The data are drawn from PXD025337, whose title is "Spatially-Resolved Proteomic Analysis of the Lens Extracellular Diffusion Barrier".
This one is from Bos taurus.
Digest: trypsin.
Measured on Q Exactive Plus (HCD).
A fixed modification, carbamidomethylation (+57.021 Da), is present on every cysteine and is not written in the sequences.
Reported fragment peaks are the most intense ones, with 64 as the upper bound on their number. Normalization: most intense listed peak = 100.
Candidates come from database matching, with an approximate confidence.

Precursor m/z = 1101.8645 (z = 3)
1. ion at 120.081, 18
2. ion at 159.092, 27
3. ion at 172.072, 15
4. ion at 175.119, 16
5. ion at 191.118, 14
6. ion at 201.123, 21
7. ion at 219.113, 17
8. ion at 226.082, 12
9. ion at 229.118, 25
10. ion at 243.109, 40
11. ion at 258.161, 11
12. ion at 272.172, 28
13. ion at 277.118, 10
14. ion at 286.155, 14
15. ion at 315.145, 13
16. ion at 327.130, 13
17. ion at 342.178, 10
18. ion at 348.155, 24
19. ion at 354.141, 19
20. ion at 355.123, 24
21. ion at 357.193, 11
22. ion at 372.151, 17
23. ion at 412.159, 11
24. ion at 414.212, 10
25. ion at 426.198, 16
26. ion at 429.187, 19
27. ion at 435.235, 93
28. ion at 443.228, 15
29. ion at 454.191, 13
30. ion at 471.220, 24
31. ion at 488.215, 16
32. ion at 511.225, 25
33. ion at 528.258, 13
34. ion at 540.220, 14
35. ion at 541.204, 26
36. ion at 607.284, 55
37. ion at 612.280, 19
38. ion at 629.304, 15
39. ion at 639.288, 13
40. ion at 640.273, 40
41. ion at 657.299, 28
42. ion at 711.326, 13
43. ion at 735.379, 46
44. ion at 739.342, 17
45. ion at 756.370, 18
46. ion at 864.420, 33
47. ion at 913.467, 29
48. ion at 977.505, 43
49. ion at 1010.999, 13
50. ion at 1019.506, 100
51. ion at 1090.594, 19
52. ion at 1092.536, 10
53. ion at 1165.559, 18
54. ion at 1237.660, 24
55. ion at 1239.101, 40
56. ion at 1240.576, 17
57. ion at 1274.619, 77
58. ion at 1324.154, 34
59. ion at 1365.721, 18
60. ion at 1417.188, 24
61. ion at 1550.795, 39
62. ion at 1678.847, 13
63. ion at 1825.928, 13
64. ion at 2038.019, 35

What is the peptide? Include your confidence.
* VENGAWVAFEYPDFQGQQFILEKGDYPR: 99%

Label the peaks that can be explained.
  175.119 y1
  272.172 y2
  435.235 y3
  607.284 y5
  735.379 y6
  864.420 y7
  977.505 y8
  1090.594 y9
  1237.660 y10
  1365.721 y11
  1550.795 y13
  1678.847 y14
  1825.928 y15
  913.467 y15^2
  2038.019 y17
  1019.506 y17^2
  1165.559 y19^2
  1239.101 y20^2
  1274.619 y21^2
  1324.154 y22^2
  1417.188 y23^2
  229.118 b2
  471.220 b5
  657.299 b6
  756.370 b7
  1010.999 y17-NH3^2
  454.191 b5-NH3
  639.288 b6-H2O
  640.273 b6-NH3
  739.342 b7-NH3
  201.123 a2
  443.228 a5
  629.304 a6
  172.072 int(NG)
  191.118 int(AF-CO)
  219.113 int(AF)
  243.109 int(NGA)
  258.161 int(WV-CO)
  277.118 int(FE)
  286.155 int(WV)
  315.145 int(GAW)
  348.155 int(AFE)
  357.193 int(AWV)
  372.151 int(ENGA)
  414.212 int(GAWV)
  429.187 int(NGAW)
  488.215 int(PDFQ)
  120.081 F immonium
  159.092 W immonium

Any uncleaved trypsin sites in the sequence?
1, on the C-terminal side of K23.